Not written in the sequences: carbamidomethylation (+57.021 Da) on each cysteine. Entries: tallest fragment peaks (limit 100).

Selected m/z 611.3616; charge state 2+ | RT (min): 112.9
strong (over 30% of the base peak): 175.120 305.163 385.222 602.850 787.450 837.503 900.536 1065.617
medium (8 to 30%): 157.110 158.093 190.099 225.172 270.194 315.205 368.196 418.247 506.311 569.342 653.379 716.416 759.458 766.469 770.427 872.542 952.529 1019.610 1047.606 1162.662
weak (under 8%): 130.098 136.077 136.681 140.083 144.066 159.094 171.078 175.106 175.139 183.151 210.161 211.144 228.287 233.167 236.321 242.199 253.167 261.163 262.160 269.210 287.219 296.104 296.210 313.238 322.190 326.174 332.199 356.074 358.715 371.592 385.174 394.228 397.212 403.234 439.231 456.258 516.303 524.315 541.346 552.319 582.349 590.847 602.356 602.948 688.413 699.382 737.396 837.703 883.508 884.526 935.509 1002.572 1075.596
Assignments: 175.120: y(1) +R, 322.190: y(2) +F, 506.311: y(4) +AL, 653.379: y(5) +F, 766.469: y(6) +I, 837.503: y(7) +A, 952.529: y(8) +D, 1065.617: y(9) +L, 270.194: b(2) +RL, 385.222: b(3) +D, 456.258: b(4) +A, 569.342: b(5) +I, 716.416: b(6) +F, 787.450: b(7) +A, 394.228: b(7)++, 900.536: b(8) +L, 1047.606: b(9) +F, 157.110: y(1)-H2O, 158.093: y(1)-NH3, 305.163: y(2)-NH3, 418.247: y(3)-NH3, 935.509: y(8)-NH3, 253.167: b(2)-NH3, 368.196: b(3)-NH3, 439.231: b(4)-NH3, 552.319: b(5)-NH3, 699.382: b(6)-NH3, 770.427: b(7)-NH3, 883.508: b(8)-NH3, 242.199: a(2), 541.346: a(5), 688.413: a(6), 759.458: a(7), 872.542: a(8), 1019.610: a(9), 602.356: precursor-H2O++, 602.850: precursor-NH3++, 233.167: int(IF-CO), 261.163: int(IF), 332.199: int(AIF), 403.234: int(AIFA)
Top hit: RLDAIFALFR
Conf.: firm
PTMs: none; Precursor mass error: +4.6 ppm; Share of listed intensity explained: 82%; Cleavages seen: 9 of 9; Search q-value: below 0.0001; Protein's organism: Bombyx mori; Measured neutral mass: 1220.709 Da

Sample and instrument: The sample is from Bombyx mori. Conditions of this sample: material: whole animal; time: egg, freshly laid (white); stage: egg. For digestion, trypsin was used. Instrument: Orbitrap Exploris 480, HCD.